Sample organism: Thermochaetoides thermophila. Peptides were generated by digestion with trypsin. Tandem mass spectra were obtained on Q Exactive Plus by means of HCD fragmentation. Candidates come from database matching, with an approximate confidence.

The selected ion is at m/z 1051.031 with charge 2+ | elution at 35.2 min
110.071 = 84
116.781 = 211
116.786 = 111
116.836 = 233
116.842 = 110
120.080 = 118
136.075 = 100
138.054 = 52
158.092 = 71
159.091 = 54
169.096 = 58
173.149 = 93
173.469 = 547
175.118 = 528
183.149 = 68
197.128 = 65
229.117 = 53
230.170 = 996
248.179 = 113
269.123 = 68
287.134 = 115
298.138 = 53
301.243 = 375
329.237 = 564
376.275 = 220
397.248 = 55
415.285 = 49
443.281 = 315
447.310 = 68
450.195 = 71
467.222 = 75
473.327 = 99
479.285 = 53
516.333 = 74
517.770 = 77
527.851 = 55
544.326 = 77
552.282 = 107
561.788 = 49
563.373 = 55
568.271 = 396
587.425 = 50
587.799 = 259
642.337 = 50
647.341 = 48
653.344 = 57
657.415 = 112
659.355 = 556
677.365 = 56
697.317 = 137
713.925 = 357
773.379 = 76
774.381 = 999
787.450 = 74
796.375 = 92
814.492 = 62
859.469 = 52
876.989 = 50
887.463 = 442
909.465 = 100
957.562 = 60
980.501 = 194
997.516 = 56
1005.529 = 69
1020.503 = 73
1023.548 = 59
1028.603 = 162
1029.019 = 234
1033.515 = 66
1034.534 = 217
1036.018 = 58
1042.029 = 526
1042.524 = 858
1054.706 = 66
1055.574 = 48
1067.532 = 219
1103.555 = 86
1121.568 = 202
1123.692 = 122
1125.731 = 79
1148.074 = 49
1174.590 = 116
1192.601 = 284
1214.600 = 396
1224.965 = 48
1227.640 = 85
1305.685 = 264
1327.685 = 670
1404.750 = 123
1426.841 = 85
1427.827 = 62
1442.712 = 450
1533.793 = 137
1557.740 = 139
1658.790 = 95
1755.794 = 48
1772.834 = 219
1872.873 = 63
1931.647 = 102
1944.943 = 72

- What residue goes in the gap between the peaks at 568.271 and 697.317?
  Observed 129.046, residue mass 129.043, matched to glutamate (E).

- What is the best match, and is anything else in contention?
  (tmt)-VNTDDIFSALVETYER, confident, 99%

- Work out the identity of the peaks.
  175.12 y1; 467.22 y3; 568.27 y4; 697.32 y5; 796.38 y6; 909.47 y7; 980.50 y8; 1067.53 y9; 1214.60 y10; 1327.69 y11; 1442.71 y12; 1557.74 y13; 1658.79 y14; 1772.83 y15; 329.24 b1; 443.28 b2; 544.33 b3; 659.36 b4; 774.38 b5; 887.46 b6; 1034.53 b7; 1121.57 b8; 1192.60 b9; 1305.69 b10; 1404.75 b11; 1533.79 b12; 158.09 y1-NH3; 287.13 y2-NH3; 450.20 y3-NH3; 1755.79 y15-NH3; 1103.56 b8-H2O; 1174.59 b9-H2O; 301.24 a1; 415.29 a2; 516.33 a3; 859.47 a6; 1042.03 prec-H2O++; 1042.52 prec-NH3++; 229.12 internal DI; 120.08 F immonium; 136.08 Y immonium; 230.17 cleaved tag

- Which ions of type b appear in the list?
  b1, b2, b3, b4, b5, b6, b7, b8, b9, b10, b11 and b12.

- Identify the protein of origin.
  Amidophosphoribosyltransferase (CTHT_0062440, G0SE51, Chaetomium thermophilum), residues 153 to 168.